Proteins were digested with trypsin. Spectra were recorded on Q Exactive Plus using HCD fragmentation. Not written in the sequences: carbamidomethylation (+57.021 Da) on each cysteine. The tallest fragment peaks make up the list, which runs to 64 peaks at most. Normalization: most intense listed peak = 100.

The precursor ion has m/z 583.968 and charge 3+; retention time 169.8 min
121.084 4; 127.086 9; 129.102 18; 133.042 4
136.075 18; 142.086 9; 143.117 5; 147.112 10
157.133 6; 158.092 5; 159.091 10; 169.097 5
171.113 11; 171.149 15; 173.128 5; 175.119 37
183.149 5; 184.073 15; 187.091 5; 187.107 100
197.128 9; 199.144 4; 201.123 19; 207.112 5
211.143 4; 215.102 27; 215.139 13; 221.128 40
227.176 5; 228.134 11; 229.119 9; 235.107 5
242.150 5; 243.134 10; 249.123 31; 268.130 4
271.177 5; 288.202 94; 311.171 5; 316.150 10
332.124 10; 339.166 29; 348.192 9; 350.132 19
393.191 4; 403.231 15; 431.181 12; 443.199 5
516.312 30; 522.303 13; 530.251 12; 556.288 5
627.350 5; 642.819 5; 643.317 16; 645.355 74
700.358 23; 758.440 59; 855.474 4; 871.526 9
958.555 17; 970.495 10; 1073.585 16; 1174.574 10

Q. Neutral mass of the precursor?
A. Neutral mass = 3 × (m/z − 1.00728) = 1748.882 Da.

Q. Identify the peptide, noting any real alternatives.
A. {"DVFSDLDSLIELDLR": "confident"}

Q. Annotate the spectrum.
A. 158.092 (y(1)-NH3); 173.128 (internal-SL-CO); 175.119 (y(1)); 187.107 (a(2)); 201.123 (internal-SL); 207.112 (internal-FS-CO); 215.102 (b(2)); 215.139 (internal-IE-CO); 227.176 (internal-LI); 229.119 (internal-DL); 235.107 (internal-FS); 243.134 (internal-IE); 271.177 (y(2)-NH3); 288.202 (y(2)); 316.150 (internal-SDL); 332.124 (internal-FSD-H2O); 350.132 (internal-FSD); 403.231 (y(3)); 516.312 (y(4)); 627.350 (y(5)-H2O); 645.355 (y(5)); 758.440 (y(6)); 871.526 (y(7)); 958.555 (y(8)); 1073.585 (y(9))

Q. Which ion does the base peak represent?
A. The ion a(2) gives the peak at m/z 187.107; it corresponds to the first 2 residues (DV), charge 1+, minus CO.

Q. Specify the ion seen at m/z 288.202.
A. The ion observed at m/z 288.202 is y(2). It represents the last 2 residues (LR), charge 1+.

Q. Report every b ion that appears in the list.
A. b2.

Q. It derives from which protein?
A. Isoform 2 of Leucine-rich repeat LGI family member 2 (Lgi2, Q8K4Z0-2), residues 148 to 162.